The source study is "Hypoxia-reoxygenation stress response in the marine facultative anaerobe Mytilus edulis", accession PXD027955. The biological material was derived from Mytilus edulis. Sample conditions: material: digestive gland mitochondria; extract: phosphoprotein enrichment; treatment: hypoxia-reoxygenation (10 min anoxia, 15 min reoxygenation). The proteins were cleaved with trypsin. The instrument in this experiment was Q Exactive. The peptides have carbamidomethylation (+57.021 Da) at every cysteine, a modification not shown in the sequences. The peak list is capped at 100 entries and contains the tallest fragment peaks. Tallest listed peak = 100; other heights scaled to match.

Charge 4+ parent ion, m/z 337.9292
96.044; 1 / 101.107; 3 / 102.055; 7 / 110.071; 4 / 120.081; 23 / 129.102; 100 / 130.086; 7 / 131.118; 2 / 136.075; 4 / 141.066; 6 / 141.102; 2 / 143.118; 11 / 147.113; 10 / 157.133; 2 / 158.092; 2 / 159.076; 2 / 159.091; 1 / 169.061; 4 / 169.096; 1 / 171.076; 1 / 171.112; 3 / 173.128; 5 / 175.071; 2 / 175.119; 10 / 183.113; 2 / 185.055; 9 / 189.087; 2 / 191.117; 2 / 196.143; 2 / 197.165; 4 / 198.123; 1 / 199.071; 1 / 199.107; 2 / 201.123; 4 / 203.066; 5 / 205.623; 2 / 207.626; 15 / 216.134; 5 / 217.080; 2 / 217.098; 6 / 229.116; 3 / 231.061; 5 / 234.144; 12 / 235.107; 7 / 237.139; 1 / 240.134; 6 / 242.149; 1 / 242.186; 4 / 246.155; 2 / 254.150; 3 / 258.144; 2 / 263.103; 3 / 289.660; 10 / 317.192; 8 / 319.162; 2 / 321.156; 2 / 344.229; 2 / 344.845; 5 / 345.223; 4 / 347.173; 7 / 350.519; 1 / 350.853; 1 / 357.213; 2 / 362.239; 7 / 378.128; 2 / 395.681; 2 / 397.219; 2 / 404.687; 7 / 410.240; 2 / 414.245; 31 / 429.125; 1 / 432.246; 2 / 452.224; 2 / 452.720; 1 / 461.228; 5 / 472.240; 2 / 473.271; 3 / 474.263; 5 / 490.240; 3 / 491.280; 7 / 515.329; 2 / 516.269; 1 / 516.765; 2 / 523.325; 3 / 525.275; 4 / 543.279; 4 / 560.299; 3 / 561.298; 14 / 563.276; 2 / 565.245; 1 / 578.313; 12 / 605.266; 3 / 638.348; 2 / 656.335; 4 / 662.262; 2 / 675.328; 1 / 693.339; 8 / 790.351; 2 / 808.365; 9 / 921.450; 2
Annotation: 147.11 [y1 +K] | 234.14 [y2 +S] | 362.24 [y3 +K] | 491.28 [y4 +E] | 578.31 [y5 +S] | 289.66 [y5^2] | 693.34 [y6 +D] | 347.17 [y6^2] | 808.37 [y7 +D] | 404.69 [y7^2] | 921.45 [y8 +L] | 461.23 [y8^2] | 525.28 [y9^2 +K] | 350.52 [y9^3] | 129.10 [y1-H2O] | 130.09 [y1-NH3] | 216.13 [y2-H2O] | 344.23 [y3-H2O] | 473.27 [y4-H2O] | 237.14 [y4-H2O^2] | 560.30 [y5-H2O] | 675.33 [y6-H2O] | 790.35 [y7-H2O] | 395.68 [y7-H2O^2] | 452.22 [y8-H2O^2] | 452.72 [y8-NH3^2] | 516.27 [y9-H2O^2] | 516.77 [y9-NH3^2] | 169.06 [b2-H2O] | 410.24 [b4-H2O] | 205.62 [b4-H2O^2] | 523.33 [b5-H2O] | 638.35 [b6-H2O] | 102.06 [a1] | 159.08 [a2] | 357.21 [int. KLD] | 472.24 [int. KLDD] | 101.11 [immonium K] | 350.85 [y9^3 iso1]
Peptide call: EGLKLDDSEKSK
Confidence: confident, 99%
Modifications: none
Formula: C56H97N15O23
Error: -0.4 ppm
Intensity explained: 49%
Observed mass: 1347.688 Da
Residues the ladder does not order: E1-L3